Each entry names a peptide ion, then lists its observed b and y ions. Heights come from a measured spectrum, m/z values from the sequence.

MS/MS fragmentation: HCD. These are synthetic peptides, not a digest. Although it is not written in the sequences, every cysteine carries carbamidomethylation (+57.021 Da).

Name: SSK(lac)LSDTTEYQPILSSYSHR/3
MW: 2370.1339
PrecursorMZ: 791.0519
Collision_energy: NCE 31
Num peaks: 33
175.071 2 b2
175.119 38 y1
288.155 6 b5^2
325.156 1 y5^2
368.672 1 y6^2
375.187 47 b3
396.193 1 b7^2
399.210 7 y3
425.214 3 y7^2
488.271 12 b4
530.283 11 y9^2
575.304 1 b5
649.305 11 y5
656.799 1 b11^2
736.337 40 y6
761.867 1 b13^2
790.889 22 y13^2
849.421 40 y7
892.426 1 b8
898.926 2 y15^2
905.441 1 b16^2
942.442 11 y16^2
962.505 3 y8
1021.468 6 b9
1059.558 100 y9
1099.018 5 b19^2
1099.042 5 y18^2
1184.532 2 b10
1187.617 21 y10
1312.590 1 b11
1350.680 8 y11
1479.723 4 y12
1580.770 1 y13

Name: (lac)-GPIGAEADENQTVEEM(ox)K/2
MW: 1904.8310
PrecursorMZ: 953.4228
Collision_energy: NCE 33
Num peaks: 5
147.113 12 y1
397.208 15 b4
423.191 58 y3
468.245 15 b5
1483.655 100 b14

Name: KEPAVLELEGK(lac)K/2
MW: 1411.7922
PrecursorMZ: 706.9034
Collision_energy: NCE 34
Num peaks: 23
147.113 9 y1
258.145 15 b2
347.229 6 y2
355.198 1 b3
404.250 20 y3
426.235 2 b4
494.290 1 y8^2
525.303 5 b5
533.293 13 y4
578.335 27 y10^2
638.387 1 b6
646.377 23 y5
767.430 2 b7
775.420 27 y6
880.514 2 b8
888.504 45 y7
987.572 31 y8
1009.556 7 b9
1058.609 21 y9
1066.578 1 b10
1155.662 100 y10
1266.694 5 b11
1284.705 11 y11

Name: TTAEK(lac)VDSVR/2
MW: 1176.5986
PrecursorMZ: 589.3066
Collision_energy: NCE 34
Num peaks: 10
175.119 100 y1
203.103 16 b2
274.187 29 y2
361.219 17 y3
388.219 19 y6^2
488.259 13 y8^2
575.315 25 y5
775.431 31 y6
904.473 27 y7
975.511 49 y8

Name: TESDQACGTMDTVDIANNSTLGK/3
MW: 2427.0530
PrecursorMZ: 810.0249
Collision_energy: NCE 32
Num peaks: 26
147.113 24 y1
204.134 64 y2
231.098 55 b2
310.174 2 y6^2
317.218 26 y3
367.196 5 y7^2
402.714 5 y8^2
418.266 23 y4
433.157 20 b4
459.256 4 y9^2
561.215 9 b5
619.341 29 y6
632.252 33 b6
733.384 72 y7
804.421 91 y8
849.304 11 b8
917.505 31 y9
950.352 11 b9
1032.532 100 y10
1081.392 3 b10
1131.600 18 y11
1232.648 10 y12
1297.467 4 b12
1347.675 6 y13
1396.536 2 b13
1511.562 4 b14

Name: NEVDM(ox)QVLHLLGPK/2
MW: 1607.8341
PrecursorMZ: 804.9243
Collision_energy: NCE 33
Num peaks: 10
147.113 42 y1
244.093 100 b2
244.166 38 y2
301.187 57 y3
343.161 27 b3
414.271 26 y4
527.355 20 y5
664.414 30 y6
777.498 29 y7
876.567 21 y8

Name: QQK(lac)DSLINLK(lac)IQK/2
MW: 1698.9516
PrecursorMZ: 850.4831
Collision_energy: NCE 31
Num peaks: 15
147.113 81 y1
257.124 50 b2
275.171 32 y2
388.255 37 y3
457.241 39 b3
500.259 5 b8^2
588.372 37 y4
701.456 13 y5
772.384 5 b6
815.499 68 y6
885.468 4 b7
928.583 64 y7
1041.667 23 y8
1128.699 100 y9
1243.726 43 y10

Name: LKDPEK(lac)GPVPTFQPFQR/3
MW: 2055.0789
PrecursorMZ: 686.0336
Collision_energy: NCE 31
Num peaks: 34
175.119 44 y1
242.186 18 b2
274.153 13 y4^2
303.178 6 y2
338.182 2 y5^2
357.213 17 b3
392.216 2 b6^2
411.716 6 y6^2
420.727 7 b7^2
450.246 7 y3
454.266 5 b4
462.240 4 y7^2
469.253 23 b8^2
510.767 24 y8^2
518.787 7 b9^2
547.299 84 y4
560.301 1 y9^2
675.357 22 y5
691.372 1 b12^2
783.425 11 b6
822.426 29 y6
840.446 25 b7
923.473 22 y7
937.499 2 b8
941.491 1 b16^2
972.005 1 y16^2
1020.526 100 y8
1036.567 42 b9
1119.595 2 y9
1133.620 1 b10
1216.647 2 y10
1234.668 3 b11
1273.669 2 y11
1381.736 1 b12